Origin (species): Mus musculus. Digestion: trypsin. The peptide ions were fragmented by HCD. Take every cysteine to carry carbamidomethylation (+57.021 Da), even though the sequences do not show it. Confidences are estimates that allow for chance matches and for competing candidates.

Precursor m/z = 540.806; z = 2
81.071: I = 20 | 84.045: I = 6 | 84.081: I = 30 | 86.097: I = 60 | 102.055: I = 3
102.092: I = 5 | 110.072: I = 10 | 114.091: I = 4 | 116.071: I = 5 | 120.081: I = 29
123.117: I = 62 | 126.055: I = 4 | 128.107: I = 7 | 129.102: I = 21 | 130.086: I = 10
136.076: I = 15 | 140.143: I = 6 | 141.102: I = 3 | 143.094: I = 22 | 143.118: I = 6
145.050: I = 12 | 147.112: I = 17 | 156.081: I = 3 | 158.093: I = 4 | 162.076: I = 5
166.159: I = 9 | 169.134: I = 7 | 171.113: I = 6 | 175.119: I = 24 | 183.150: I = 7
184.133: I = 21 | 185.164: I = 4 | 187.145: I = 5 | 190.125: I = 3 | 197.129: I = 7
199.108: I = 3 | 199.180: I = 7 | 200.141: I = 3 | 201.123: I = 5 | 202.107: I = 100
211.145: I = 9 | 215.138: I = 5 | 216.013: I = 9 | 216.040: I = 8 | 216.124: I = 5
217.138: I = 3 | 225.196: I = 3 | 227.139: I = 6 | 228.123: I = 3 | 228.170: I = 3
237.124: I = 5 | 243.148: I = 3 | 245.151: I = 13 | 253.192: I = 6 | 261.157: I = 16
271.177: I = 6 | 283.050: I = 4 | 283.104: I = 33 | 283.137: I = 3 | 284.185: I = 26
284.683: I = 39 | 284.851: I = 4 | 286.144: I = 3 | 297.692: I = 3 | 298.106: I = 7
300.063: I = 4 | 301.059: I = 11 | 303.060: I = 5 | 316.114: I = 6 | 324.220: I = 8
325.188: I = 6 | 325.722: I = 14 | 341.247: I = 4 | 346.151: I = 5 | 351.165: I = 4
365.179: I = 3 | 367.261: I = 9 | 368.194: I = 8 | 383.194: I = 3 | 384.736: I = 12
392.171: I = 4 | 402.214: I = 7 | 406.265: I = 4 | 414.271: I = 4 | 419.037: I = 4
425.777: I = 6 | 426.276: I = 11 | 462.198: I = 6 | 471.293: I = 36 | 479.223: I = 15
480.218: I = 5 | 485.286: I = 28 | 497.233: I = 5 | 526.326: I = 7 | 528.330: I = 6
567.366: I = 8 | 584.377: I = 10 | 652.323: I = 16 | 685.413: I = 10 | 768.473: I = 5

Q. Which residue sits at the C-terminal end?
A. The residue is lysine (K).

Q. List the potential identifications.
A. [Gln->pyro-Glu]-QGNLTLPLNK
Confidence in the match: 99%
Alternatives: none found

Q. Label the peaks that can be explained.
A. 147.112 -> y1; 261.157 -> y2; 471.293 -> y4; 584.377 -> y5; 685.413 -> y6; 485.286 -> y9²⁺; 283.104 -> b3; 497.233 -> b5; 129.102 -> y1-H2O; 130.086 -> y1-NH3; 479.223 -> b5-H2O; 480.218 -> b5-NH3; 84.045 -> a1; 325.188 -> int. PLN; 84.081 -> immonium K-NH3; 86.097 -> immonium L/I